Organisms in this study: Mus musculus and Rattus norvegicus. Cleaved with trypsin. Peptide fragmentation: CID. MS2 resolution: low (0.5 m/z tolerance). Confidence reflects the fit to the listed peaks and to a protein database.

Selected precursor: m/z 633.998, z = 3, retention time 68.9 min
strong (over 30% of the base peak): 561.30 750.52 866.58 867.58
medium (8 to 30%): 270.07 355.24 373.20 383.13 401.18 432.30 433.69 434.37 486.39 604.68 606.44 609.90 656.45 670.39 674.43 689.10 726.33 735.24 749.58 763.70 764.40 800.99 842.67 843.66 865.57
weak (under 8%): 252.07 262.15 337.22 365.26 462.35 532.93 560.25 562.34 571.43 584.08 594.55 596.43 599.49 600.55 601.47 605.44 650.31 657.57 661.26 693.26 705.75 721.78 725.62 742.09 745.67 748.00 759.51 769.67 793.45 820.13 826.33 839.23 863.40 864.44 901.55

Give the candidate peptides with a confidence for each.
AVETPPMSSVNLLEGLSR [0.99]

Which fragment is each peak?
750.52 -> y14++, 561.30 -> y5, 763.70 -> b15++, 432.30 -> y4, 674.43 -> y6, 383.13 -> b4-H2O, 656.45 -> y6-H2O, 401.18 -> b4, 865.57 -> y16++, 800.99 -> y15++, 726.33 -> b7, 670.39 -> b13++, 373.20 -> a4, 901.55 -> y8, 562.34 -> y5 isotope, 863.40 -> b17++, 657.57 -> y6-H2O isotope, 262.15 -> y2

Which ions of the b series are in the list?
b4, b7, b13, b15 and b17.

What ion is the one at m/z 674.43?
For m/z 674.43, the assignment is y6: the last 6 residues (LEGLSR), charge 1+.

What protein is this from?
GTPase-activating protein and VPS9 domain-containing protein 1 (Gapvd1, Q6PAR5, Mus musculus), residues 387 to 404; number of other genes with the same peptide: 1.

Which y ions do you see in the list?
y2, y4, y5, y6, y8, y14, y15 and y16.